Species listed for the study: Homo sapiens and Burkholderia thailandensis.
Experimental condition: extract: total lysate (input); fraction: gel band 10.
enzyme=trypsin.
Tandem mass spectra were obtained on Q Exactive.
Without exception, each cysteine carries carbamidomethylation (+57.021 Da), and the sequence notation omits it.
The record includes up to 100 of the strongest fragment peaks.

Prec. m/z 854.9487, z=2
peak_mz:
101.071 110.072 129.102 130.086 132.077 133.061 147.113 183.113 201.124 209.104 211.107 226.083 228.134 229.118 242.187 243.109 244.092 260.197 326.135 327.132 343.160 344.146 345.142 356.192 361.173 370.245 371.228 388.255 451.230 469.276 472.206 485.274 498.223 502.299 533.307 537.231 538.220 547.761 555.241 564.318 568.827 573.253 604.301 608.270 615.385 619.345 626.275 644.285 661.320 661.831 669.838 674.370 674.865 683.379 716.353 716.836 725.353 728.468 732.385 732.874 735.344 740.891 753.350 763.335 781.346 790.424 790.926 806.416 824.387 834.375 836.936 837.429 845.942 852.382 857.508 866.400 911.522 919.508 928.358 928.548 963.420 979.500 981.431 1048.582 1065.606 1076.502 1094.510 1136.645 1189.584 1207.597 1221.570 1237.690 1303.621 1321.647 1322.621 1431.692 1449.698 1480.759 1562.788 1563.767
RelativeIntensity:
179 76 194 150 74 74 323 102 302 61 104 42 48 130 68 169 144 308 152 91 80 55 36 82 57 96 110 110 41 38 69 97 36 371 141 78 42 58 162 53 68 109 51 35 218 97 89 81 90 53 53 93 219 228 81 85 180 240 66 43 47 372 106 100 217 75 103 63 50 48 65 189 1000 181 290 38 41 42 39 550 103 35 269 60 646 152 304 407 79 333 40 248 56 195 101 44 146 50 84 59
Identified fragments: 147.113 (y1 +K), 260.197 (y2 +L), 388.255 (y3 +Q), 502.299 (y4 +N), 615.385 (y5 +L), 728.468 (y6 +L), 857.508 (y7 +E), 928.548 (y8 +A), 1065.606 (y9 +H), 533.307 (y9²⁺), 1136.645 (y10 +A), 568.827 (y10²⁺), 1237.690 (y11 +T), 619.345 (y11²⁺), 683.379 (y12²⁺ +Q), 740.891 (y13²⁺ +D), 790.424 (y14²⁺ +V), 229.118 (b2 +EV), 344.146 (b3 +D), 472.206 (b4 +Q), 573.253 (b5 +T), 644.285 (b6 +A), 781.346 (b7 +H), 852.382 (b8 +A), 981.431 (b9 +E), 1094.510 (b10 +L), 547.761 (b10²⁺), 1207.597 (b11 +L), 604.301 (b11²⁺), 1321.647 (b12 +N), 661.320 (b12²⁺), 1449.698 (b13 +Q), 725.353 (b13²⁺), 1562.788 (b14 +L), 129.102 (y1-H2O), 130.086 (y1-NH3), 242.187 (y2-H2O), 370.245 (y3-H2O), 371.228 (y3-NH3), 485.274 (y4-NH3), 911.522 (y8-NH3), 1048.582 (y9-NH3), 674.370 (y12-H2O²⁺), 674.865 (y12-NH3²⁺), 732.385 (y13-NH3²⁺), 211.107 (b2-H2O), 326.135 (b3-H2O), 555.241 (b5-H2O), 626.275 (b6-H2O), 763.335 (b7-H2O), 834.375 (b8-H2O), 963.420 (b9-H2O), 1076.502 (b10-H2O), 1189.584 (b11-H2O), 1303.621 (b12-H2O), 1431.692 (b13-H2O), 716.353 (b13-H2O²⁺), 716.836 (b13-NH3²⁺), 201.124 (a2), 753.350 (a7), 824.387 (a8), 845.942 (precursor-H2O²⁺), 209.104 (AH internal), 228.134 (LN internal), 243.109 (NQ internal), 244.092 (DQ internal), 327.132 (DQT-H2O internal), 343.160 (VDQ internal), 345.142 (DQT internal), 356.192 (LNQ internal), 451.230 (HAEL internal), 469.276 (LLNQ internal), 101.071 (imm(Q)), 110.072 (imm(H)), 790.926 (y14²⁺ isotope)
Possible identities:
* EVDQTAHAELLNQLK (0.99)
Modified residues: none; Formula: C73H121N21O26; Monoisotopic mass: 1707.8792 Da; Mass error: +2.2 ppm; Explained intensity: 89%; Species: Burkholderia thailandensis; Residues whose order the peaks leave open: none